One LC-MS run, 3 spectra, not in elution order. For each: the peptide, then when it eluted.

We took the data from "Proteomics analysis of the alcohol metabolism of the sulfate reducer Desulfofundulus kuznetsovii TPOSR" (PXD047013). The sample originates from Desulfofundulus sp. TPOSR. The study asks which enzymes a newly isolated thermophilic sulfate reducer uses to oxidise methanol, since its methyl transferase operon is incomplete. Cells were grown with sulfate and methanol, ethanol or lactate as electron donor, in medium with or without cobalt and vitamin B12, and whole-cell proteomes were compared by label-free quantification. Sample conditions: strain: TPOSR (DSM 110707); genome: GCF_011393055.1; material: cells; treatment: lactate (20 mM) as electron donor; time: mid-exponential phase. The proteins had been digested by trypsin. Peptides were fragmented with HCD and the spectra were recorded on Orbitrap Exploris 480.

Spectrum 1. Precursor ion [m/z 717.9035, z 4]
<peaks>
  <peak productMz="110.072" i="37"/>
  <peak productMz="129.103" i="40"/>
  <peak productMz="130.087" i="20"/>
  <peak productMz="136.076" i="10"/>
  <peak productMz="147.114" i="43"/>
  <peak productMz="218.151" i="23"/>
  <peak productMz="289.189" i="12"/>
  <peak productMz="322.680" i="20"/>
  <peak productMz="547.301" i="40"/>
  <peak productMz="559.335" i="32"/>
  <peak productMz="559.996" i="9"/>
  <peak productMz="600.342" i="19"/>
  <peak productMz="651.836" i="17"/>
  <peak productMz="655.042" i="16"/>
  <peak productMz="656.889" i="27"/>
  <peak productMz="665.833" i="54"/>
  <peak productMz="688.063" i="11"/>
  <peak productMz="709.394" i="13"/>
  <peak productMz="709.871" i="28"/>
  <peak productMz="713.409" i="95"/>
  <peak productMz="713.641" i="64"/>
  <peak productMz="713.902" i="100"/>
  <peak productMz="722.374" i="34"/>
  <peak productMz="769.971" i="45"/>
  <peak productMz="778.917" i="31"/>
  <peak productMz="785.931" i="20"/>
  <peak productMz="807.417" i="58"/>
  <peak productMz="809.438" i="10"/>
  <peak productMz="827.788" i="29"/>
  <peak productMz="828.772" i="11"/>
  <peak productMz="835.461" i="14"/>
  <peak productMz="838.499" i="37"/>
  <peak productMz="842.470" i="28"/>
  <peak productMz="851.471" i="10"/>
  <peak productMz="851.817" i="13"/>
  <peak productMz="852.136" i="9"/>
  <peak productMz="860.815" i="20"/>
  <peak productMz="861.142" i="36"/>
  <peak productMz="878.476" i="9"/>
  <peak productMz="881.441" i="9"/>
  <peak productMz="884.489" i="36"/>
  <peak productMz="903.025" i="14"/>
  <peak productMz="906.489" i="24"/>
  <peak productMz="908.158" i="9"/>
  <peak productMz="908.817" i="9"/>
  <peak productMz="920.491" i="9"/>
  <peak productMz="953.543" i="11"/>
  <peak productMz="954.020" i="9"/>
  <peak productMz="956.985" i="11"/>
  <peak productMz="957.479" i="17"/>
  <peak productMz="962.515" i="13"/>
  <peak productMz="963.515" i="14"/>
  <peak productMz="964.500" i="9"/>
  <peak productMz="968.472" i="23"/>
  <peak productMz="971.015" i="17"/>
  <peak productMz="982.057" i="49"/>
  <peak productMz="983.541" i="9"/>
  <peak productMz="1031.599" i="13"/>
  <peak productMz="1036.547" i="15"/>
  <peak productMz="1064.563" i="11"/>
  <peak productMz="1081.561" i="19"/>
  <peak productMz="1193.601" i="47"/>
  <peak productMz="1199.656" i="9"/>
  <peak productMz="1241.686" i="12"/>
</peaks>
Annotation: {"imm. H": 110.072, "y1-H2O": 129.103, "y1-NH3": 130.087, "imm. Y": 136.076, "y1": 147.114, "y2": 218.151, "y3": 289.189, "b5²⁺": 322.680, "b4": 547.301, "y16³⁺": 559.335, "y12²⁺": 600.342, "y19³⁺": 655.042, "y13²⁺": 656.889, "b11²⁺": 665.833, "y20³⁺": 688.063, "precursor-H2O⁴⁺": 713.409, "precursor-NH3⁴⁺": 713.641, "b12²⁺": 722.374, "y15²⁺": 769.971, "b13²⁺": 778.917, "b6": 807.417, "b22³⁺": 827.788, "b14²⁺": 835.461, "y16²⁺": 838.499, "b23³⁺": 860.815, "b23³⁺+i": 861.142, "b24³⁺": 884.489, "y17²⁺": 903.025, "b7": 906.489, "b25³⁺": 908.158, "y18²⁺": 953.543, "b8": 963.515, "y19²⁺": 982.057, "y20²⁺": 1031.599, "b9": 1064.563, "b10": 1193.601}
Proposed peptides:
1. RLNYPYVGTEHLLLGLIREGEGVAAK	99%
Retention time: 43.7 min

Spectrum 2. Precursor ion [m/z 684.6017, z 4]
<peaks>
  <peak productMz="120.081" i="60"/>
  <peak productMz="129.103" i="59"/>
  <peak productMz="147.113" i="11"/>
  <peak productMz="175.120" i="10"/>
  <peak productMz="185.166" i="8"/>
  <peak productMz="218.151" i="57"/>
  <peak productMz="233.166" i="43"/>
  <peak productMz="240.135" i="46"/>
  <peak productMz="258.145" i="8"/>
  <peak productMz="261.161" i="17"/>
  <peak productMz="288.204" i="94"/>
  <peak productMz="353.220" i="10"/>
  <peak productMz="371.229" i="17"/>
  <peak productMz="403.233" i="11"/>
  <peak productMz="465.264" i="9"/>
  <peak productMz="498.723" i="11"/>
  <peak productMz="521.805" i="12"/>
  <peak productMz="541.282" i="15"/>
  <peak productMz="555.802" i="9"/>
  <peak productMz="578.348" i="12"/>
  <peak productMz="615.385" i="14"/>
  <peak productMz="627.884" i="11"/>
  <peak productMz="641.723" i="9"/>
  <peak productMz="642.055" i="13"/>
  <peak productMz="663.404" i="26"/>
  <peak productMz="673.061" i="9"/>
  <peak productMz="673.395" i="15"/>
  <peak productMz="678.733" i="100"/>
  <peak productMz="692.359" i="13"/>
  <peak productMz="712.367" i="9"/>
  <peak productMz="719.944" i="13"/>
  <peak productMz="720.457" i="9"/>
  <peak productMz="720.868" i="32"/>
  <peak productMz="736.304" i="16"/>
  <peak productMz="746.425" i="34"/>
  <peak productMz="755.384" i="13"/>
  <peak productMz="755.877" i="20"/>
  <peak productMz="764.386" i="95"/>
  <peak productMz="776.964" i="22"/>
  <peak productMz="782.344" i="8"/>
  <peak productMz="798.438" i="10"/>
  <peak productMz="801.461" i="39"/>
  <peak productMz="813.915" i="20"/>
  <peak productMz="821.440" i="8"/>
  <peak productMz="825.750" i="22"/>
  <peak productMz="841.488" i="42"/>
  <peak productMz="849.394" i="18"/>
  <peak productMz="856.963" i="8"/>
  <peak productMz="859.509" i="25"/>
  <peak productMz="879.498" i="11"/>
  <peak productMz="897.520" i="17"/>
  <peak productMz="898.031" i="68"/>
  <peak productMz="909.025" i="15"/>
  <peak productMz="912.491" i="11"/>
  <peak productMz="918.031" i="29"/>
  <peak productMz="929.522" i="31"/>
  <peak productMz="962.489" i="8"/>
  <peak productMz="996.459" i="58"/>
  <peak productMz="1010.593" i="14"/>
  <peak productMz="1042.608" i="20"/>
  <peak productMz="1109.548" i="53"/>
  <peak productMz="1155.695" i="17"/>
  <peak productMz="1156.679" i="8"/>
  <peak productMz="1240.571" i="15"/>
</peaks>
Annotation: {"imm. F": 120.081, "y1": 175.120, "a2": 233.166, "b2": 261.161, "y2": 288.204, "y3": 403.233, "y5": 615.385, "y12²⁺": 692.359, "y13²⁺": 720.868, "y6": 746.425, "y14-H2O²⁺": 755.384, "b14²⁺": 755.877, "y14²⁺": 764.386, "y15²⁺": 813.915, "y22³⁺": 825.750, "y7": 859.509, "b8": 996.459, "b9": 1109.548}
Proposed peptides:
1. FLMDRGFELVSGGTDNHLMLVDLR	98%
Probable second peptide in the scan: EKLENLAVLLQGALRADAK, 3+, precursor 684.74. Ions: y1 147.113, y2 218.151, b2 258.145, b3 371.229, b7 798.438, y8 801.461, y9 929.522, b9 1010.593, y10 1042.608, y11 1155.695
Retention time: 41.3 min

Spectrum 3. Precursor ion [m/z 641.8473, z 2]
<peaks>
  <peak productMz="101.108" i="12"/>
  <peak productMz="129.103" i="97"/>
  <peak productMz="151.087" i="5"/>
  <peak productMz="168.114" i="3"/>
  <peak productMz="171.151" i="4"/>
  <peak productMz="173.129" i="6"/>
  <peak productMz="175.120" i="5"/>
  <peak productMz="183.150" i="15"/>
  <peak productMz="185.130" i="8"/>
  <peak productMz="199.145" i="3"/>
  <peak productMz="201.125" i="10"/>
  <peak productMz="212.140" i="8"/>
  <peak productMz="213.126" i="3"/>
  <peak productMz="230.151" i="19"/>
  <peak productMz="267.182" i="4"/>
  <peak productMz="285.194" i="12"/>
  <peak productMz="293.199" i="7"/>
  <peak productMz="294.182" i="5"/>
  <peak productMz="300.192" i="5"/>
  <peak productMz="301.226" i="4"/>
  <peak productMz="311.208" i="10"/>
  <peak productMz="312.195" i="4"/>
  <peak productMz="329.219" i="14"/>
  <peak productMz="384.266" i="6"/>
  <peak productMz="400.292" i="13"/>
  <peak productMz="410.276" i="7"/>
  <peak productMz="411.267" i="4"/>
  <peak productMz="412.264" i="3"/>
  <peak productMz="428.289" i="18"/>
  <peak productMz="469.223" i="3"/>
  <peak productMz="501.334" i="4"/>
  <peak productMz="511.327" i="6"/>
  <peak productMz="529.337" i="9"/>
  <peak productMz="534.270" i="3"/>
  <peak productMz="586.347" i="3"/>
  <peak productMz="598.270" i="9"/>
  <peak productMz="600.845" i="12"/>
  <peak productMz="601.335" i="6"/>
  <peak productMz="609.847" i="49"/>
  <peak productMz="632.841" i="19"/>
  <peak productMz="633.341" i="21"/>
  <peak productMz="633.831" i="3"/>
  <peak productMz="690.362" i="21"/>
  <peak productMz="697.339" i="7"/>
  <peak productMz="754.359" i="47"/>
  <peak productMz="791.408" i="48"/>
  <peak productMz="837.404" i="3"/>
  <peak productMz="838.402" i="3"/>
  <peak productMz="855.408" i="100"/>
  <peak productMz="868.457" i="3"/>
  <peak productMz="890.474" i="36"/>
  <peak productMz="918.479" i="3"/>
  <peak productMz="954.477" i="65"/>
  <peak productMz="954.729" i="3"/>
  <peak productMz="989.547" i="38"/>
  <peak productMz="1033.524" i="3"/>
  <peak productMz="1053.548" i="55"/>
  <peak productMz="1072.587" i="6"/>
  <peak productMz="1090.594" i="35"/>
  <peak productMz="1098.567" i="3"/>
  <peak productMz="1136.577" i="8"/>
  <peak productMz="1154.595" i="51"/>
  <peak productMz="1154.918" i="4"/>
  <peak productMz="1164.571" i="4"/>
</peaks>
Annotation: {"a1": 101.108, "internal VV-CO": 171.151, "internal TV-CO": 173.129, "y1": 175.120, "internal VV": 199.145, "internal TV": 201.125, "b2-H2O": 212.140, "b2-NH3": 213.126, "b2": 230.151, "internal TVV": 300.192, "a3": 301.226, "b3-H2O": 311.208, "b3-NH3": 312.195, "b3": 329.219, "a4": 400.292, "b4-H2O": 410.276, "b4": 428.289, "y3": 469.223, "b5-H2O": 511.327, "b5": 529.337, "y4-CH4SO": 534.270, "y4": 598.270, "precursor-CH4SO²⁺": 609.847, "precursor-H2O²⁺": 632.841, "precursor-NH3²⁺": 633.341, "y6-CH4SO": 690.362, "y5": 697.339, "y6": 754.359, "y7-CH4SO": 791.408, "y7-H2O": 837.404, "y7-H2O+i": 838.402, "y7": 855.408, "y8-CH4SO": 890.474, "y8": 954.477, "y9-CH4SO": 989.547, "y9": 1053.548, "y10-CH4SO": 1090.594, "y10-H2O": 1136.577, "y10": 1154.595}
Proposed peptides:
1. KTVVTGVEM[+15.9949]FR	99%
Retention time: 18.0 min